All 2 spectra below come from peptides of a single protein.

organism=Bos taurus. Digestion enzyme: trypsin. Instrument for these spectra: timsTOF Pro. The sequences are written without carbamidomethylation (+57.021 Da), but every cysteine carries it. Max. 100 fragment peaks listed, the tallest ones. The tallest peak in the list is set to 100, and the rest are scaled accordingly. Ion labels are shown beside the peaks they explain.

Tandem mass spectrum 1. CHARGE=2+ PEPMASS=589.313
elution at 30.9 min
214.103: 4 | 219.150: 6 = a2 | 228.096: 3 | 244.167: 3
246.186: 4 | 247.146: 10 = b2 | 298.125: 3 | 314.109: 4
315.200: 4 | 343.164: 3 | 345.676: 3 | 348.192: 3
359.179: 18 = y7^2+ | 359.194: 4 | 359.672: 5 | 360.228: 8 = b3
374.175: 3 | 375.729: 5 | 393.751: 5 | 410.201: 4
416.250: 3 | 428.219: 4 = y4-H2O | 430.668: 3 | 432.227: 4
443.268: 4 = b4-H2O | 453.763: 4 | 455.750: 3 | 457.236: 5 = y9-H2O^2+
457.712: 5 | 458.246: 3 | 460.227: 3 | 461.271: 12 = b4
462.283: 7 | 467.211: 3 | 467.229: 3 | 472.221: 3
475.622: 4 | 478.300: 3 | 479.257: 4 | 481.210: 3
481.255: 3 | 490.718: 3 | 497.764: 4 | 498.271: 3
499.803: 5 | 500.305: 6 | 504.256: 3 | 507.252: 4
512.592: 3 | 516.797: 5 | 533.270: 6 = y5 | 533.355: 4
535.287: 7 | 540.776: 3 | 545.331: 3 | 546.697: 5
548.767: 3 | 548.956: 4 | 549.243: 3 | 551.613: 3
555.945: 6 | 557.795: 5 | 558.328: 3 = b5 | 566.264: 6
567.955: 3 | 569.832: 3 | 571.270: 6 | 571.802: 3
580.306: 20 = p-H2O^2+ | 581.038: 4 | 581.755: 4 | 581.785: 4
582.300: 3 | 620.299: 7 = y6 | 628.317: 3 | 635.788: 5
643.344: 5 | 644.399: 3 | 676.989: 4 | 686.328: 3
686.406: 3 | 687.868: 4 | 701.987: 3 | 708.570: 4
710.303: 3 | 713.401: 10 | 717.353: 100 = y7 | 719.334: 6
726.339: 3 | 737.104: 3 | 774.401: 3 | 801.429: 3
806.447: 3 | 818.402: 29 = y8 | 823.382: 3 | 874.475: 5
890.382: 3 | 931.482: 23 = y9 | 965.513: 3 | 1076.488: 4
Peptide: FVLTPSSPSSR
Confidence: almost certain

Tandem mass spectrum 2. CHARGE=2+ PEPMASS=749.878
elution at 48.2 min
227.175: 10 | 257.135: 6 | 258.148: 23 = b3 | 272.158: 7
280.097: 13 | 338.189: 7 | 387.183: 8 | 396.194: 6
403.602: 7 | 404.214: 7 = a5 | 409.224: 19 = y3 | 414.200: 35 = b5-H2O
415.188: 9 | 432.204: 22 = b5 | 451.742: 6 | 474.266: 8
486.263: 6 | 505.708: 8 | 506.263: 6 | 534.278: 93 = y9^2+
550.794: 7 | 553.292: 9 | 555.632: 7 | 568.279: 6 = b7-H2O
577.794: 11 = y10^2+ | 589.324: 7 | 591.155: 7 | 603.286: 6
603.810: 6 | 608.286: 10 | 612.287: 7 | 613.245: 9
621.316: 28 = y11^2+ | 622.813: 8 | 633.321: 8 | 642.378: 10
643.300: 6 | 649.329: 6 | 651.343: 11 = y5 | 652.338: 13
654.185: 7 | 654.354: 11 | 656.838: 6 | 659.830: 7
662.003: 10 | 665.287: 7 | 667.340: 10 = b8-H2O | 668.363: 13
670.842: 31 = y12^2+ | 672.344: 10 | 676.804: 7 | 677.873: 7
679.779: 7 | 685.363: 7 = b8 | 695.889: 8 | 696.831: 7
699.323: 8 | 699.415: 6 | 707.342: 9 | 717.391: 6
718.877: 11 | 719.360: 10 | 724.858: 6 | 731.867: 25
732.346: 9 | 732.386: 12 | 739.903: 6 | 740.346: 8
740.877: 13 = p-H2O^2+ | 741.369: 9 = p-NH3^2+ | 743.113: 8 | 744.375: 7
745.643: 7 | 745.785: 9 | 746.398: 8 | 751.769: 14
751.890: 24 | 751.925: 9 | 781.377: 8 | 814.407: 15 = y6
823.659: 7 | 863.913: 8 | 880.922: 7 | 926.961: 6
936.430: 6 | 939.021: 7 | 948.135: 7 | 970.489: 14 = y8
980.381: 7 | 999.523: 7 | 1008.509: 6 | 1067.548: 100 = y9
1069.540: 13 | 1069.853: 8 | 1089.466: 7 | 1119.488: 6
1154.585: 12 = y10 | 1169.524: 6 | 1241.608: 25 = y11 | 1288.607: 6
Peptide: SAVSSPGVYEISFR
Confidence: almost certain

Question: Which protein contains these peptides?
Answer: Fc gamma binding protein (FCGBP, A0AAA9SGY6).